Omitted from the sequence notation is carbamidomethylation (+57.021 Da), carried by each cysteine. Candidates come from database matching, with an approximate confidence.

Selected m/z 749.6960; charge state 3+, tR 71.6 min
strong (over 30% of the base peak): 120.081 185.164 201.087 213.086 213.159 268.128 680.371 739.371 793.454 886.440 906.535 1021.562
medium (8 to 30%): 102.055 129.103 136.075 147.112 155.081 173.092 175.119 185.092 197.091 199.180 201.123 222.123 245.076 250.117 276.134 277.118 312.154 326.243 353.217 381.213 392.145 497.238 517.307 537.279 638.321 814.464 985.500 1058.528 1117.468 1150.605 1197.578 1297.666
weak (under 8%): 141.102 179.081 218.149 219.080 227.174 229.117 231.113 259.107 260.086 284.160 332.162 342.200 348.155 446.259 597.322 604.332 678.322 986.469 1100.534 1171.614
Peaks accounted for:
120.08 immonium F
136.08 immonium Y
175.12 y1
259.11 b2-NH3
260.09 internal SGD
276.13 b2
312.15 internal PDV
332.16 internal IM(+15.99)A
537.28 y5
638.32 y6
678.32 b6
739.37 y7
886.44 y8
985.50 y9
986.47 y19 2+
1100.53 y10
1197.58 y11
Match: FQIM(+15.99)AASGDIPDVFTTYAGAR (prob. 99%)
Mods: oxidation on M4; Elemental formula: C100H151N25O32S; Mass error: -0.7 ppm; Share of listed intensity explained: 29%; Bond coverage: 10 of 20; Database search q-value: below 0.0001; Measured neutral mass: 2246.066 Da; Order not shown by the fragments: F1-Q2, I3-A6, S7-I10, Y17-A20
Another precursor seems to contribute: AEFEDLLYQTIR (2+), giving b2 201.09, b3 348.16, y4 517.31, y5 680.37, y6 793.45, y7 906.54, y8 1021.56, y9 1150.61, y10 1297.67

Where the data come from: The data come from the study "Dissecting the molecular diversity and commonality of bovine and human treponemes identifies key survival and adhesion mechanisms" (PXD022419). The sample: material: cell pellet. Proteins were cut into peptides with trypsin. Measured on Q Exactive.